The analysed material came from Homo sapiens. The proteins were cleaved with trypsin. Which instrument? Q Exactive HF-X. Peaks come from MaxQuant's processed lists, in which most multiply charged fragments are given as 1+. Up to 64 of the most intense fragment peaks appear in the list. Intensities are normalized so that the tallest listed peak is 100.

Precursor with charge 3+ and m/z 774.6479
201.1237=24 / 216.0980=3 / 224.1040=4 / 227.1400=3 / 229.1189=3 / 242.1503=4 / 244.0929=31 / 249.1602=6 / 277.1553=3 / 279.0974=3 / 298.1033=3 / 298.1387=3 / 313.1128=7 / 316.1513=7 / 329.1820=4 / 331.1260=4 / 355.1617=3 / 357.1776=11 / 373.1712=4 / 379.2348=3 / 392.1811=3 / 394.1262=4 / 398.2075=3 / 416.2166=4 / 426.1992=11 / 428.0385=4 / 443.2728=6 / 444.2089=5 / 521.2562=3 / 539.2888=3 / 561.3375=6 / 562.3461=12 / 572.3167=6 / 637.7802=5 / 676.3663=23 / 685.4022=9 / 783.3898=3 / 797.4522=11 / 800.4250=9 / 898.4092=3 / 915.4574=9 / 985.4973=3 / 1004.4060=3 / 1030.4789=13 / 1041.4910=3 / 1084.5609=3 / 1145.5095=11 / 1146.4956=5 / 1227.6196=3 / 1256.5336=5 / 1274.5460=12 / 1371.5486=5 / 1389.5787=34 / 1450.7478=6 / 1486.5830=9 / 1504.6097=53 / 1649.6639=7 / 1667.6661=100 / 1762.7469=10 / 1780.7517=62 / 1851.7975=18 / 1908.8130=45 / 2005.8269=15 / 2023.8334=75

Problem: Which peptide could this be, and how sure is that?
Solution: SLDGALYDDEDDDDIERAS[Phospho]K
Chance of being right: 99%

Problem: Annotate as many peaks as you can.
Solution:
1667.67  y14-H3PO4
2023.83  y18-H3PO4
1780.75  y15-H3PO4
1504.61  y13-H3PO4
1908.81  y17-H3PO4
1389.58  y12-H3PO4
244.09  int. DGA
201.12  b2
1851.80  y16-H3PO4
1030.48  y9-H3PO4
1274.55  y11-H3PO4
357.18  int. LDGA
426.20  b5-H2O
1145.51  y10-H3PO4
915.46  y8-H3PO4
800.43  y7-H3PO4
685.40  y6-H3PO4
316.15  b3
443.27  y4-H3PO4
249.16  int. LY-CO
572.32  y5-H3PO4
637.78  y11-H3PO4++
444.21  b5
394.13  int. YDD
242.15  int. GAL
416.22  a5
373.17  b4
355.16  b4-H2O
229.12  int. LD
298.14  b3-H2O
539.29  b6-H2O
898.41  y7
392.18  int. LYD
279.10  int. YD
277.16  int. LY
783.39  y6

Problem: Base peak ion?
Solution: m/z 1667.6661 is assigned as y14-H3PO4, that is, the last 14 residues (YDDEDDDDIERASK), charge 1+ after loss of phosphoric acid.